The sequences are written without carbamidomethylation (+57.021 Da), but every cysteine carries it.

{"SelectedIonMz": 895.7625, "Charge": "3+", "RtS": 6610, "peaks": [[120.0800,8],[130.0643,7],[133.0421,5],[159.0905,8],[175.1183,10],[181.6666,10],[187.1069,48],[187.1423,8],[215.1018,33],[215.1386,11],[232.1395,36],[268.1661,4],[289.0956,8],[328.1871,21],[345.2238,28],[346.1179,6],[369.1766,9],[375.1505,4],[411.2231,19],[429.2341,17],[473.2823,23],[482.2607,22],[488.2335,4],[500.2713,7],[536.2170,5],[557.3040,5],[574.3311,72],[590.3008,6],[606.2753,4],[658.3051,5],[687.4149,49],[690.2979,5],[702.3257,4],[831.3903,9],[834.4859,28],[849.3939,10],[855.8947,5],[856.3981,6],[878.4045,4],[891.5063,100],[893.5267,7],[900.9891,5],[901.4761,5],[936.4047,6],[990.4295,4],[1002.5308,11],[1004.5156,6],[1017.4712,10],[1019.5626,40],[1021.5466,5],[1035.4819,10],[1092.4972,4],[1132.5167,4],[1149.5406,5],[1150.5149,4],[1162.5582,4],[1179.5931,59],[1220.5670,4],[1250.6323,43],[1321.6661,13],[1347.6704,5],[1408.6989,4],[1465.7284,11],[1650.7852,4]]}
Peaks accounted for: immonium F at 120.0800; immonium C(cam) at 133.0421; immonium W at 159.0905; y(1) at 175.1183; a(2) at 187.1069; internal-LT-CO at 187.1423; b(2) at 215.1018; internal-LT at 215.1386; y(2) at 232.1395; internal-CQ at 289.0956; b(3) at 328.1871; y(3) at 345.2238; internal-CQG at 346.1179; internal-TASD at 375.1505; b(4)-H2O at 411.2231; b(4) at 429.2341; y(4) at 473.2823; b(5)-H2O at 482.2607; b(5) at 500.2713; internal-SDFW at 536.2170; y(5)-NH3 at 557.3040; y(5) at 574.3311; y(10)++ at 590.3008; y(6) at 687.4149; b(7) at 702.3257; b(8)-H2O at 831.3903; y(7) at 834.4859; b(8) at 849.3939; y(8) at 891.5063; y(9)-NH3 at 1002.5308; b(9)-H2O at 1017.4712; y(9) at 1019.5626; b(9) at 1035.4819; b(10) at 1092.4972; y(10)-NH3 at 1162.5582; y(10) at 1179.5931; b(12) at 1220.5670; y(11) at 1250.6323; y(12) at 1321.6661; y(13) at 1408.6989; y(14) at 1465.7284; y(17) at 1650.7852
Peptide candidates:
* DVLTASDFWGGAGSAACQGFITQLGR, very high, 99%
Modifications: only the fixed ones; Theoretical neutral mass: 2684.2653 Da; Matched intensity: 87%; Neutral mass: 2684.266 Da; Order not fixed by the main ion series: D1-V2, S6-D7, G11-A12

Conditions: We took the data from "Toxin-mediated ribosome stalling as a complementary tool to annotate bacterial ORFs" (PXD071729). Organism(s): Mycobacterium tuberculosis H37Rv. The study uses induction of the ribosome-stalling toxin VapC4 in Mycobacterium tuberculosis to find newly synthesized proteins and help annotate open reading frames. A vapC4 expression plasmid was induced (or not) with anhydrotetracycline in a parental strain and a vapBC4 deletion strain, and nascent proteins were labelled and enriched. Enzyme used for proteolysis: trypsin. These spectra were measured on Orbitrap Eclipse.